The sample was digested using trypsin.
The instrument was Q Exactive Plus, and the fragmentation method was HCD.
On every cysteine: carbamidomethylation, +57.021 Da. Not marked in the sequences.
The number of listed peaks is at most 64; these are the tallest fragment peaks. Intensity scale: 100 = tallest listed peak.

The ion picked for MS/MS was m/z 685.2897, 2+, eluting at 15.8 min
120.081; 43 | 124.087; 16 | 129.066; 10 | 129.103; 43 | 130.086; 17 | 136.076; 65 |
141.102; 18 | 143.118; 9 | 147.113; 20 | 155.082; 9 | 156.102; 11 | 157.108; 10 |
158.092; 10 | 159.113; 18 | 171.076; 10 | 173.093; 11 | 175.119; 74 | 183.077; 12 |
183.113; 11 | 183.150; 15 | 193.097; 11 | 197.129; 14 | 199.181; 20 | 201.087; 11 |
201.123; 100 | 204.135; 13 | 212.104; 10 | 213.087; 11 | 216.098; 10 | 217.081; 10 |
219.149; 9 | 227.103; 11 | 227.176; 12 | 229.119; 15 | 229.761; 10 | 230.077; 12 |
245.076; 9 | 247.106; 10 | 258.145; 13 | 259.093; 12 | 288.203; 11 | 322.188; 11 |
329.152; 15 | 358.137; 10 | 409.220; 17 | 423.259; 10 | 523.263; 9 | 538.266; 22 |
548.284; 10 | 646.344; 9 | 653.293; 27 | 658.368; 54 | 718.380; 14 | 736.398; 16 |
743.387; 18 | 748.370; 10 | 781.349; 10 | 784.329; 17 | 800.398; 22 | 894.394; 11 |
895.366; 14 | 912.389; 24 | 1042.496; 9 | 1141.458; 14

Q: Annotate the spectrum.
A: a2 = 201.123, y1 = 175.119, imm. F = 120.081, y5 = 653.293, y7 = 912.389, y4 = 538.266, y3 = 409.220, y6 = 784.329, b2 = 229.119, y7-NH3 = 895.366, y9 = 1141.458, y2 = 322.188, y1-NH3 = 158.092, y1-H2O = 157.108, int. NDQ = 358.137

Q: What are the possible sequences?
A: DINDQMDESFR
Estimated confidence: 99%

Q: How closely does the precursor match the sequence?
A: The calculated m/z equals 685.2881; accordingly, the error equals +2.4 ppm.

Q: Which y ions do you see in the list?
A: y1, y2, y3, y4, y5, y6, y7 and y9.

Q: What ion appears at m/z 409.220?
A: The m/z 409.220 peak is y3, meaning the last 3 residues (SFR), charge 1+.